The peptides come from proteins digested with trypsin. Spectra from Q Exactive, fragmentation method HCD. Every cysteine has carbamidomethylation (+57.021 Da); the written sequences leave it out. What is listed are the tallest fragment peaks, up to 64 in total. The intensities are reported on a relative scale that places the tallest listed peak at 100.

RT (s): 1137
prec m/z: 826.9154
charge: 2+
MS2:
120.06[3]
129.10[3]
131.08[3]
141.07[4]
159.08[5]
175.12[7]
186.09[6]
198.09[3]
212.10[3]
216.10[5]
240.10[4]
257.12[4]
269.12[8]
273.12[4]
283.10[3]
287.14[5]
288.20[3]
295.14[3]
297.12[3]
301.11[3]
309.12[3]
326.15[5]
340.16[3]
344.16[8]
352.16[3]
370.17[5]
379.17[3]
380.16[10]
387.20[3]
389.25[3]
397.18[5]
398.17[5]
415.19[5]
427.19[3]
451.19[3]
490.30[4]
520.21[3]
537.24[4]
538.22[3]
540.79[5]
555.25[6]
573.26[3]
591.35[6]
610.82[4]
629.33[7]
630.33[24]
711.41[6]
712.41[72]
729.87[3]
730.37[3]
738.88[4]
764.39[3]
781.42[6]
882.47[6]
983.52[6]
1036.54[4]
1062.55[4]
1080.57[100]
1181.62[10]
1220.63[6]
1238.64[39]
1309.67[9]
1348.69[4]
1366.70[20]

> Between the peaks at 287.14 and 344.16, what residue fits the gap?
Delta = 57.02; match: glycine (G) (residue mass 57.02).

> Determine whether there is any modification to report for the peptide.
Yes. Present: oxidation to kynurenine on W11.

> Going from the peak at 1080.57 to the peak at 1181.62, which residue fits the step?
The separation is 101.05, consistent with threonine (T) at residue mass 101.05.

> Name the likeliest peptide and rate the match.
ASQGAGTPTTW[Trp->Kynurenin]TTTLR
Estimated confidence: very likely

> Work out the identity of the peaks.
y(1)+ 175.12 | y(2)+ 288.20 | y(3)+ 389.25 | y(4)+ 490.30 | y(5)+ 591.35 | y(6)+ 781.42 | y(7)+ 882.47 | y(8)+ 983.52 | y(9)+ 1080.57 | y(9)++ 540.79 | y(10)+ 1181.62 | y(11)+ 1238.64 | y(12)+ 1309.67 | y(13)+ 1366.70 | b(2)+ 159.08 | b(3)+ 287.14 | b(4)+ 344.16 | b(5)+ 415.19 | b(7)+ 573.26 | y(6)-NH3+ 764.39 | y(9)-H2O+ 1062.55 | y(11)-H2O+ 1220.63 | y(11)-H2O++ 610.82 | y(13)-H2O+ 1348.69 | y(14)-H2O++ 738.88 | b(2)-H2O+ 141.07 | b(3)-H2O+ 269.12 | b(4)-H2O+ 326.15 | b(5)-H2O+ 397.18 | b(5)-NH3+ 398.17 | b(7)-H2O+ 555.25 | a(2)+ 131.08 | a(5)+ 387.20 | int(QG) 186.09 | int(SQ-H2O) 198.09 | int(SQ) 216.10 | int(QGA) 257.12 | int(SQG) 273.12

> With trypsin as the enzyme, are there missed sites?
No missed sites.

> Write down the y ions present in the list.
y1, y2, y3, y4, y5, y6, y7, y8, y9, y10, y11, y12 and y13.

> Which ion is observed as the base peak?
The annotation at m/z 1080.57 is y(9)+, which stands for the last 9 residues (PTTWTTTLR), charge 1+.